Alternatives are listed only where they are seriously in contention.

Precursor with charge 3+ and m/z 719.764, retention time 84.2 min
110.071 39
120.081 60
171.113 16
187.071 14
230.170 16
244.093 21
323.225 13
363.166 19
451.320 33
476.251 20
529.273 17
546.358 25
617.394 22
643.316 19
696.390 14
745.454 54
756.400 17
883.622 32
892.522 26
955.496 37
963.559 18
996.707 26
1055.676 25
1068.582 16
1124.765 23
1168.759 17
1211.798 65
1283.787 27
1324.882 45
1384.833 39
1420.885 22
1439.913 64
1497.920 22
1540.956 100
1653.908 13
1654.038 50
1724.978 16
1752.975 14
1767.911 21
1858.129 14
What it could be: {"IGEGFLTDLSQLK[+304.2071]K[+304.2071]": 0.99}
PTMs: a TMTpro tag on K13 and a TMTpro tag on K14; Formula: C86[13C]14H167N19[15N]4O28; Intensity explained: 49%; Bonds covered: 11 of 13; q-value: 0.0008; Taxon: Rattus norvegicus; Residues the ladder does not order: I1-G2, G4-F5
What each peak is:
110.071 39 n/a
120.081 60 immonium F
171.113 16 b(2)
187.071 14 int. GE
230.170 16 n/a
244.093 21 int. GEG
323.225 13 n/a
363.166 19 n/a
451.320 33 y(1)
476.251 20 n/a
529.273 17 n/a
546.358 25 n/a
617.394 22 n/a
643.316 19 n/a
696.390 14 n/a
745.454 54 n/a
756.400 17 n/a
883.622 32 y(2)
892.522 26 n/a
955.496 37 n/a
963.559 18 n/a
996.707 26 y(3)
1055.676 25 n/a
1068.582 16 n/a
1124.765 23 y(4)
1168.759 17 n/a
1211.798 65 y(5)
1283.787 27 n/a
1324.882 45 y(6)
1384.833 39 n/a
1420.885 22 n/a
1439.913 64 y(7)
1497.920 22 n/a
1540.956 100 y(8)
1653.908 13 n/a
1654.038 50 y(9)
1724.978 16 n/a
1752.975 14 n/a
1767.911 21 n/a
1858.129 14 y(11)

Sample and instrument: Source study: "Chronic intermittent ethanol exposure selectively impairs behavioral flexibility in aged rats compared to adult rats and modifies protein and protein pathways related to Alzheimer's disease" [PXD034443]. The sample was prepared from Rattus norvegicus. The proteins had been digested by trypsin. Analysis was carried out on Q Exactive HF.